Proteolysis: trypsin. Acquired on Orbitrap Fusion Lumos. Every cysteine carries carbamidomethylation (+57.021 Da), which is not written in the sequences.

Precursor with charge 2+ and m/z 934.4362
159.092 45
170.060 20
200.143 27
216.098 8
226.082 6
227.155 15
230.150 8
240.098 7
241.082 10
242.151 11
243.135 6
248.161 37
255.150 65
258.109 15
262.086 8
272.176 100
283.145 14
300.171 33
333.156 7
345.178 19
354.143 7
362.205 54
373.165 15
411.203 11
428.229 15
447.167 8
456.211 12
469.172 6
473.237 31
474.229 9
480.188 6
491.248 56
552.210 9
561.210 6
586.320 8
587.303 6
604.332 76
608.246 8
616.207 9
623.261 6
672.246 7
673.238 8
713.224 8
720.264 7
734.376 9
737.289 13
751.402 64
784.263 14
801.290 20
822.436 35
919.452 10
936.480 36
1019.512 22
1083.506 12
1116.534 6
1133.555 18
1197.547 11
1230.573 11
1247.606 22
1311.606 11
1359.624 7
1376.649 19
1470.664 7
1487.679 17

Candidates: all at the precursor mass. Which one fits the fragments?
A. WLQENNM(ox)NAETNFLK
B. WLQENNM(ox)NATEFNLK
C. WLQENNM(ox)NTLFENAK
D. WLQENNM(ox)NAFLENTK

Result: D, WLQENNM(ox)NAFLENTK. b and y ion matches: 8 for A, 8 for B, 7 for C and 12 for D.

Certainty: very strong, 99%
Annotation: 159.092 = imm W; 216.098 = int. NT; 230.150 = y2-H2O; 240.098 = int. QE-H2O; 242.151 = int. LQ; 243.135 = int. LE; 248.161 = y2; 258.109 = int. QE; 262.086 = int. NM(ox); 272.176 = a2; 300.171 = b2; 333.156 = int. NAF; 345.178 = y3-NH3; 362.205 = y3; 411.203 = b3-NH3; 428.229 = b3; 447.167 = int. NM(ox)NA; 473.237 = y4-H2O; 491.248 = y4; 586.320 = y5-H2O; 587.303 = y5-NH3; 604.332 = y5; 734.376 = y6-NH3; 751.402 = y6; 822.436 = y7; 919.452 = y8-NH3; 936.480 = y8; 1019.512 = y9-CH4SO; 1083.506 = y9; 1133.555 = y10-CH4SO; 1197.547 = y10; 1247.606 = y11-CH4SO; 1311.606 = y11; 1359.624 = b11-H2O; 1376.649 = y12-CH4SO